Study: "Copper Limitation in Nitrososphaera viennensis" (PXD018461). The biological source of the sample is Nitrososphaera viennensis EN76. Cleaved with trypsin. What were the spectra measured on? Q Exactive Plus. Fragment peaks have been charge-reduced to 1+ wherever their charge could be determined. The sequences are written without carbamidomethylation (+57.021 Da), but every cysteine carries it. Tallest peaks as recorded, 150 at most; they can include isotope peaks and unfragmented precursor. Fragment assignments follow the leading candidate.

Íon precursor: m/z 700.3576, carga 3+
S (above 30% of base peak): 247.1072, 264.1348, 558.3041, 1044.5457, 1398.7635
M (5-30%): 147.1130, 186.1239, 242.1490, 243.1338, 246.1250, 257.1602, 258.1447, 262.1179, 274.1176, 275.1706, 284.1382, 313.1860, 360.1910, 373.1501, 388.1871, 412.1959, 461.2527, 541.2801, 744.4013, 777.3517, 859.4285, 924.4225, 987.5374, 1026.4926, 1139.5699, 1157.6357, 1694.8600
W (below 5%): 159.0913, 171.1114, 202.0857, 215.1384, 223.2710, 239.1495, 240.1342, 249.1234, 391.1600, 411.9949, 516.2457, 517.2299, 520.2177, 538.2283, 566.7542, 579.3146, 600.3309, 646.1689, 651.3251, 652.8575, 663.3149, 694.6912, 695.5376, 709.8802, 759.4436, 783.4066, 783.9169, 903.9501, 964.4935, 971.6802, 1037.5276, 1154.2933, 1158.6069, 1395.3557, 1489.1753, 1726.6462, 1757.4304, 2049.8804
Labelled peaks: 147.11 [y1+], 275.17 [y2+], 461.25 [y3+], 558.30 [y4+], 744.40 [y6+], 859.43 [y7+], 987.54 [y8+], 1044.55 [y9+], 1157.64 [y10+], 579.31 [y10++], 652.86 [y11++], 709.88 [y12++], 783.41 [y13++], 1694.86 [y14+], 257.16 [y2-H2O+], 258.14 [y2-NH3+], 541.28 [y4-NH3+], 274.12 [b2-H2O+], 388.19 [b3-NH3+], 516.25 [b4-H2O+], 517.23 [b4-NH3+], 663.31 [b5-H2O+], 777.35 [b6-H2O+], 924.42 [b7-H2O+], 1037.53 [b8-H2O+], 903.95 [b15-H2O++], 264.13 [a2+], 694.69 [p-NH3+++], 171.11 [int LG], 186.12 [int GK], 215.14 [int IE-CO], 243.13 [int IE], 262.12 [int FN], 284.14 [int PW], 373.15 [int EFN-H2O], 391.16 [int EFN], 412.20 [int PWQ], 538.23 [int EFNF], 159.09 [imm(W)]
Best match: QYIEFNFLGKDSVPWQK [99%]
Mods: none
Calculated monoisotopic mass: 2098.0524 Da
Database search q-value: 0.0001
Protein match: DNA topoisomerase 1 (topoI, A0A060HQD6)
Position in protein: 321-337
Observed mass: 2098.051 Da